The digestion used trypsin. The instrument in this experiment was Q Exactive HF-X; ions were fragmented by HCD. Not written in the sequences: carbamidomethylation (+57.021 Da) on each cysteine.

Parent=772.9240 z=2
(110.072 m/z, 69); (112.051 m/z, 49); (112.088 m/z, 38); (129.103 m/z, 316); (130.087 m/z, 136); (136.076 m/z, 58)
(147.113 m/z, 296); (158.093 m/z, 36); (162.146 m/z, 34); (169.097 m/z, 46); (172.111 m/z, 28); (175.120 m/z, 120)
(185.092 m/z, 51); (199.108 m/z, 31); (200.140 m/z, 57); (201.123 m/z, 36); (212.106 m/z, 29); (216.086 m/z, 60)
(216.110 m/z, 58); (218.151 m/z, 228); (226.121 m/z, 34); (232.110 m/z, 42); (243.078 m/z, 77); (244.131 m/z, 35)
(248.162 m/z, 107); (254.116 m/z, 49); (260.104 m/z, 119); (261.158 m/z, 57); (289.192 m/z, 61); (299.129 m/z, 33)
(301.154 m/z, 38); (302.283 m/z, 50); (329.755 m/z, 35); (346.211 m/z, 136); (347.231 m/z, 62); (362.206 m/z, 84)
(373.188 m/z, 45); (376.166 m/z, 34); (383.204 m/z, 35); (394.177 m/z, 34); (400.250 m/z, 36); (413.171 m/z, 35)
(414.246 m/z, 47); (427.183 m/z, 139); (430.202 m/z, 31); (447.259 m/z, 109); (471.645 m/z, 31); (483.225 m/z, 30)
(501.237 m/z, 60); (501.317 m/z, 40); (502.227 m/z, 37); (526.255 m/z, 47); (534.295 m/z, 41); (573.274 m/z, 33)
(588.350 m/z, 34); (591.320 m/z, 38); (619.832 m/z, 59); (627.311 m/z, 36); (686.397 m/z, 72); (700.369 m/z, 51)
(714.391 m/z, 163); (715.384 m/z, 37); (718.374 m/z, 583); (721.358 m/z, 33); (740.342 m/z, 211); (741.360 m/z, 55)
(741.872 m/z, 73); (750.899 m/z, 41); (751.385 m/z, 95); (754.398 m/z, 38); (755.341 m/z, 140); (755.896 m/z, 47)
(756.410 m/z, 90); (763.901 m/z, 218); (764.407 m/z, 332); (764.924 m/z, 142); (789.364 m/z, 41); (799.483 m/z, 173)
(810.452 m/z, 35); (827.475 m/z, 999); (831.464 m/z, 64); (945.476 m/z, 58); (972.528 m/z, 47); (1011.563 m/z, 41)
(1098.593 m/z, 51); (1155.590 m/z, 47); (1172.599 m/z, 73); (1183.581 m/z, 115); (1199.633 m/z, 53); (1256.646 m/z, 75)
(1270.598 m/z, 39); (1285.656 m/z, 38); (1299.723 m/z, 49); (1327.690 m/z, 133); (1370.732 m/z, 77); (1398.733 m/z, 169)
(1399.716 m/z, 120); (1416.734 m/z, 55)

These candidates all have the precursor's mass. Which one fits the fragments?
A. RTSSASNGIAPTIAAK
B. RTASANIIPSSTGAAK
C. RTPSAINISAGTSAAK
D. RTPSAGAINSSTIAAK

Option B.

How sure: firm
Marked peaks:
112.088: immonium R-NH3
129.103: y1-H2O+
130.087: y1-NH3+
147.113: y1+
185.092: int PS
200.140: y2-H2O+
201.123: y2-NH3+
218.151: y2+
289.192: y3+
301.154: int TGAA
346.211: y4+
414.246: b8++
447.259: y5+
534.295: y6+
591.320: b12-H2O++
619.832: b13-H2O++
686.397: a7+
700.369: y8-H2O+
714.391: b7+
718.374: y8+
764.407: parent-NH3++
799.483: a8+
810.452: b8-NH3+
827.475: b8+
831.464: y9+
1011.563: b10+
1098.593: b11+
1199.633: b12+
1256.646: b13+
1327.690: b14+
1370.732: y15-H2O+
1398.733: b15+